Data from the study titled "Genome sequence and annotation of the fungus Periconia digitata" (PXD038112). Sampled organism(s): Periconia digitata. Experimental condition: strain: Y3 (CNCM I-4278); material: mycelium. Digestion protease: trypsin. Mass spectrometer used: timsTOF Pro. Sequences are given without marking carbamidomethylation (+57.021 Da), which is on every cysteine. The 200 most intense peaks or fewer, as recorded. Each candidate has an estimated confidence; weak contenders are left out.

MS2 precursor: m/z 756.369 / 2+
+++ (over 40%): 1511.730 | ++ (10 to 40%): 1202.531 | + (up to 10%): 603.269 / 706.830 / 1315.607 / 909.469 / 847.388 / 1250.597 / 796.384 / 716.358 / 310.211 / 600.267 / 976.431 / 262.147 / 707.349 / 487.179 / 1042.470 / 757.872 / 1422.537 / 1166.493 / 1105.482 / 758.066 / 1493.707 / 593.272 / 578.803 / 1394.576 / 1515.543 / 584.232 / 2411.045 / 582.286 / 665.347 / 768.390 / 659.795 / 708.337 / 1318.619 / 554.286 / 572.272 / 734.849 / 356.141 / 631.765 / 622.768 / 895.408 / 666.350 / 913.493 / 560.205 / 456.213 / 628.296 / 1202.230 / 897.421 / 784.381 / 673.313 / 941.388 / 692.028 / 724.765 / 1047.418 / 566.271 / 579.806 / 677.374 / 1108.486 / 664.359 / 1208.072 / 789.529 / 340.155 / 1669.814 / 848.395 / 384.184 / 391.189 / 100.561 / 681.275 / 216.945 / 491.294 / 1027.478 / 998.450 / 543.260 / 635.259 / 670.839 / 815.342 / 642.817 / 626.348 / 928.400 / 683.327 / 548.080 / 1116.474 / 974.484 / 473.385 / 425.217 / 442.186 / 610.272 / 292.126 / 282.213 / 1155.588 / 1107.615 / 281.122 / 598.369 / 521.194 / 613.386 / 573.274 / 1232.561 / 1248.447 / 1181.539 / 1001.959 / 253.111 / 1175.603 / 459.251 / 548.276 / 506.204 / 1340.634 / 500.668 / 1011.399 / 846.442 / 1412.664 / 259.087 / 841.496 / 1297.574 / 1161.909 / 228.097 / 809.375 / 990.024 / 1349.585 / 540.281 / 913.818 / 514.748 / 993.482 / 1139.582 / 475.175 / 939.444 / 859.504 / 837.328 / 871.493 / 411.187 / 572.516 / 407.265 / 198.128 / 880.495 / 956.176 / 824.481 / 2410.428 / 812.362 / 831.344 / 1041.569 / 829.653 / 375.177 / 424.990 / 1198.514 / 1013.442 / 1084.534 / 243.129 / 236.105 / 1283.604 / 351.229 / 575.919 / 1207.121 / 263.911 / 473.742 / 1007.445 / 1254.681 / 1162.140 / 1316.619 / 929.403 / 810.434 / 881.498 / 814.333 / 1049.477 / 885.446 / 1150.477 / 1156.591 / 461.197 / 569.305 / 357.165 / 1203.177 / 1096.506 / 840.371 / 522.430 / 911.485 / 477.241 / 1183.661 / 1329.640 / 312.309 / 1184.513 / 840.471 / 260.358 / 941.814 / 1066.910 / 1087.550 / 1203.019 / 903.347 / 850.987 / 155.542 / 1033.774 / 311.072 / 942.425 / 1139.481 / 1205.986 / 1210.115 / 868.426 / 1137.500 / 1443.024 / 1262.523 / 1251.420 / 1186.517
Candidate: VPIPEEMIPEDSR (near certain)
Modified residues: none | Chemical formula: C65H106N16O23S | Monoisotopic mass: 1510.7337 Da | Bond coverage: 9 of 12 | Organism: Periconia digitata | Order not shown by the fragments: P9-D11, S12-R13
Marked peaks: 262.147 is y2 | 282.213 is a3 | 310.211 is b3 | 356.141 is internal PEE | 407.265 is b4 | 487.179 is internal PEEM | 600.267 is internal PEEMI | 603.269 is y5 | 665.347 is b6 | 666.350 is b6 M+1 | 706.830 is y12 2+ | 716.358 is y6 | 768.390 is a7 | 796.384 is b7 | 847.388 is y7 | 848.395 is y7 M+1 | 909.469 is b8 | 976.431 is y8 | 1105.482 is y9 | 1184.513 is y10-H2O | 1202.531 is y10 | 1232.561 is b11-H2O | 1250.597 is b11 | 1315.607 is y11 | 1316.619 is y11 M+1 | 1412.664 is y12 | 1511.730 is precursor